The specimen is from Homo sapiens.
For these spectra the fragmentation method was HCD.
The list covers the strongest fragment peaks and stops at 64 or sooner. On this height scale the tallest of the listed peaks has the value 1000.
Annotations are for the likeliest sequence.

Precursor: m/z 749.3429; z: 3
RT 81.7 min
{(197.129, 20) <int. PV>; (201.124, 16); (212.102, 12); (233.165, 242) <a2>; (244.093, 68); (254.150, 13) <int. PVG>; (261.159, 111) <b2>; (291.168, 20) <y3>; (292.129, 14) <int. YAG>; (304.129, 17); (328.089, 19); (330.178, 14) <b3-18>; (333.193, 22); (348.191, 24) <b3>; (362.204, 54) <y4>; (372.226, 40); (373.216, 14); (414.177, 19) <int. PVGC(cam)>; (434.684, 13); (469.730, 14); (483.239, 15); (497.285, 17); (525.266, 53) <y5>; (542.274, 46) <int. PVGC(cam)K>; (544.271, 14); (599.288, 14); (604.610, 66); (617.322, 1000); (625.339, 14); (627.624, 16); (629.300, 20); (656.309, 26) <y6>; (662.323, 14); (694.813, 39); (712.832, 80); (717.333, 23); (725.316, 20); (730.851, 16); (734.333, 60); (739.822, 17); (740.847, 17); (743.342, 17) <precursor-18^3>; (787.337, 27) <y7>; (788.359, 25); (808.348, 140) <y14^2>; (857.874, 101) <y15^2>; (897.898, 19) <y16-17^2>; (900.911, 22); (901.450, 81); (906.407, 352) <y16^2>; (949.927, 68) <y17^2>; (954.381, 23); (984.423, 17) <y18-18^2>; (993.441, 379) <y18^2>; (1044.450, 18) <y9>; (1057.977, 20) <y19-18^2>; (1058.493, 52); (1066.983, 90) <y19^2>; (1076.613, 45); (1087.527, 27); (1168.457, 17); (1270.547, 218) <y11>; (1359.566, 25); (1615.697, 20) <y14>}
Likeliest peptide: IFSSPVGC(cam)KPEQ(deam)QMMYAGSK
ID confidence: about even, 45%
Could also be: IFSSPVGC(cam)KPEQQ(deam)MMYAGSK, about even, 45%
Localization is not certain.